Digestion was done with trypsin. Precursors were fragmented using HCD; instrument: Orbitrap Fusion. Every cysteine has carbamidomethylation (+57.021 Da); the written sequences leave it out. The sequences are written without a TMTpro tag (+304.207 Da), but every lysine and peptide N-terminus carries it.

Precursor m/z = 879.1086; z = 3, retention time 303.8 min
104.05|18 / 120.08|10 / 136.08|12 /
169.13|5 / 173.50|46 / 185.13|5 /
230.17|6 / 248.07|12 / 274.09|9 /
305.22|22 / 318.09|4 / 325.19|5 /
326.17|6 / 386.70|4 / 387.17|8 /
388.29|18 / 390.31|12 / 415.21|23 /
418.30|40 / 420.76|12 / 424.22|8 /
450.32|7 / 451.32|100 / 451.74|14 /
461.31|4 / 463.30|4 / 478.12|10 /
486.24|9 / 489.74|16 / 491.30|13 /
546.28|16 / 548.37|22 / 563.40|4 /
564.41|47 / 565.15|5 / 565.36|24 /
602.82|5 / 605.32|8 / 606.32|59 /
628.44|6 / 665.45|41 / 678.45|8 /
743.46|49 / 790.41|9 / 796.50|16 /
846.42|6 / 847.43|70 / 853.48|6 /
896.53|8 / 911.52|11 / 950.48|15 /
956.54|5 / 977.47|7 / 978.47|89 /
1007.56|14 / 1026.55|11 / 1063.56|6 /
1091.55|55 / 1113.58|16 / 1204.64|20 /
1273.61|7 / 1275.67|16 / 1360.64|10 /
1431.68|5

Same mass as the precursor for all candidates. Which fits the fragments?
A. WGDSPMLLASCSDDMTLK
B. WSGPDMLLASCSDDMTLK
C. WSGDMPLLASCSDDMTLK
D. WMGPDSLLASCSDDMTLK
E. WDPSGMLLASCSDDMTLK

Candidate E.

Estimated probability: 0.99
Fragment assignments: 104.05 is imm(M); 185.13 is LA internal; 248.07 is SC internal; 305.22 is tag ion; 318.09 is SDD internal; 451.32 is y1; 463.30 is a1; 478.12 is CSDD internal; 486.24 is PSGML internal; 491.30 is b1; 564.41 is y2; 606.32 is b2; 665.45 is y3; 790.41 is b4; 796.50 is y4; 847.43 is b5; 911.52 is y5; 950.48 is a6; 978.47 is b6; 1026.55 is y6; 1063.56 is a7; 1091.55 is b7; 1113.58 is y7; 1204.64 is b8; 1273.61 is y8; 1275.67 is b9; 1360.64 is y9; 1431.68 is y10